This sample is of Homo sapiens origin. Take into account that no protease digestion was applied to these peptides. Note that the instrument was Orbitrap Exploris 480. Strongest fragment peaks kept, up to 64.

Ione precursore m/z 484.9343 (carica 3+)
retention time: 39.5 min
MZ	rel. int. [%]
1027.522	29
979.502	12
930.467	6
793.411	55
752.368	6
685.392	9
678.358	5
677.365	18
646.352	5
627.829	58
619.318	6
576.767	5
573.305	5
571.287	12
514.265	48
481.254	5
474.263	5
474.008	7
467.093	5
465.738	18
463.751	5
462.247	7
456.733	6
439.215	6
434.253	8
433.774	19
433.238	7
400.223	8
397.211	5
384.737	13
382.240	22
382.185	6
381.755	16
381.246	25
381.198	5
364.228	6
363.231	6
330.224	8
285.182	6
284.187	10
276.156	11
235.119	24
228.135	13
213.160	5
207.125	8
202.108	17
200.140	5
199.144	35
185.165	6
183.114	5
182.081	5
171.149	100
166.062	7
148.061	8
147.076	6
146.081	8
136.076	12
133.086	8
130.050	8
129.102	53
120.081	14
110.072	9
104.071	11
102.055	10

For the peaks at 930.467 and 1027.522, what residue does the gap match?
With a residue mass of 97.053, proline (P) matches the gap of 97.055.

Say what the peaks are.
y1+ +E (148.061), y2+ +K (276.156), y3+ +Y (439.215), y7+ (793.411), y7++ (397.211), y8+ +H (930.467), y8++ (465.738), y9+ +P (1027.522), y9++ (514.265), y10++ +N (571.287), y11++ +L (627.829), y12++ +V (677.365), b2+ +VV (199.144), y1-H2O+ (130.050), y8-H2O++ (456.733), y11-NH3++ (619.318), a2+ (171.149), int VL-CO (185.165), int LN-CO (200.140), int PH-CO (207.125), int VL (213.160), int LN (228.135), int PH (235.119), int LNPH (462.247), imm(E) (102.055), imm(H) (110.072), imm(Y) (136.076)

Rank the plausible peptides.
VVLNPHPSLGYKE (99%)

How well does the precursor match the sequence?
Referenced to the computed m/z of 484.9330, the error is +2.6 ppm.

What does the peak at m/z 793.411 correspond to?
The peak at m/z 793.411 is the ion y7+, which here means the last 7 residues (PSLGYKE), charge 1+.